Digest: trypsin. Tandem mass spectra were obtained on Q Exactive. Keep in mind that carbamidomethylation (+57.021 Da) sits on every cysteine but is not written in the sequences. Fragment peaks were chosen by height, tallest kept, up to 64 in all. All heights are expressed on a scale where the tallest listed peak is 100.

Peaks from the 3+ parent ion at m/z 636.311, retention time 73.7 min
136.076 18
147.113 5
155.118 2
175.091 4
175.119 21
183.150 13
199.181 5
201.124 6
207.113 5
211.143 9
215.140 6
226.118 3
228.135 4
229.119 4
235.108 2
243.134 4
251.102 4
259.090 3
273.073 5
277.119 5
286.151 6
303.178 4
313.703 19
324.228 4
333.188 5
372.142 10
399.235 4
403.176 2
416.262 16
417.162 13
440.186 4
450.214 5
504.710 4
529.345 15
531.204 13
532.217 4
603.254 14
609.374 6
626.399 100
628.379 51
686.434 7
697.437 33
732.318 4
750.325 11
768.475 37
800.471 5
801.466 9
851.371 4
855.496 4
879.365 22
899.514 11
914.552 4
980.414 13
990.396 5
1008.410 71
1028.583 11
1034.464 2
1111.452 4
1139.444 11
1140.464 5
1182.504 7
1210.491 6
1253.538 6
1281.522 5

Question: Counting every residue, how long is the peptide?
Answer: It has 16 residues.

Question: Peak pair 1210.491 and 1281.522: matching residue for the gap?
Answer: The step is 71.031; alanine (A) has residue mass 71.037 and matches it.

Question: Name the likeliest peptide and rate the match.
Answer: MDRAEFEEMAAPLLQR
Confidence: 99%

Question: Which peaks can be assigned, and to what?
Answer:
y5 626.399
b8 1008.410
y7 768.475
y6 697.437
b7 879.365
y1 175.119
y5 2+ 313.703
y3 416.262
y4 529.345
b5 603.254
a8 980.414
int PL-CO 183.150
b6 750.325
b9 1139.444
y8 899.514
int PL 211.143
y5-NH3 609.374
a11 1253.538
y2-NH3 286.151
b10 1210.491
int EF 277.119
b8-H2O 990.396
b11 1281.522
b8 2+ 504.710
y2 303.178
a7 851.371
b7 2+ 440.186
a9 1111.452
int PLL 324.228
b6-H2O 732.318
y3-NH3 399.235
b3 403.176

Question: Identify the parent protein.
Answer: Uncharacterized protein (DPMN_113168, A0A9D4KHY8), residues 303 to 318.